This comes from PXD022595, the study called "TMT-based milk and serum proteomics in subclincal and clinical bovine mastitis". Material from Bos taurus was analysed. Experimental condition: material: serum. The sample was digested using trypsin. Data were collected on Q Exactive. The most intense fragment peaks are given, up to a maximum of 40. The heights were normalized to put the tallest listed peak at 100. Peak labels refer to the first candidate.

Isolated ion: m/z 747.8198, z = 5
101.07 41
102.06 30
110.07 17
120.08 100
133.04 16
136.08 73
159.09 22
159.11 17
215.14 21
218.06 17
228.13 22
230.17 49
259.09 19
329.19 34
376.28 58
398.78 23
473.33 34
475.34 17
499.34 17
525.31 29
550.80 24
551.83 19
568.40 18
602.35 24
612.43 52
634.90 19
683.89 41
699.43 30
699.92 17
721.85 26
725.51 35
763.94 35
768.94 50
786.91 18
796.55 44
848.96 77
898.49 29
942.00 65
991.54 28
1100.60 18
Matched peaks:
m/z 848.96: y13++
m/z 136.08: imm Y
m/z 942.00: y15++
m/z 768.94: y12++
m/z 230.17: cleaved tag
m/z 101.07: imm Q
m/z 683.89: y10++
m/z 763.94: b11++
m/z 329.19: y3
m/z 102.06: imm E
m/z 525.31: y5
m/z 898.49: y14++
m/z 991.54: y16++
m/z 602.35: y9++
m/z 228.13: internal VQ
m/z 215.14: internal IT
m/z 551.83: y8++
m/z 634.90: b9++
m/z 259.09: internal EE
m/z 568.40: internal PK(+229.16)I
m/z 218.06: internal C(+57.02)G
m/z 133.04: imm C(cam)
Peptide call: MPK(+229.16)IITILEEEVQVSVC(+57.02)GLYTYGK(+229.16)PVPGR - 90%
PTMs: a TMT 6/10/11-plex tag on K3, carbamidomethylation on C17 and a TMT 6/10/11-plex tag on K24 | Chemical formula: C164[13C]8H282N38[15N]2O47S2 | Monoisotopic mass: 3734.0557 Da | Error: +1.9 ppm | Bonds covered: 12 of 28 | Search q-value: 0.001 | Source protein: Alpha-2-macroglobulin (A2M, Q7SIH1) | Precursor neutral mass: 3734.063 Da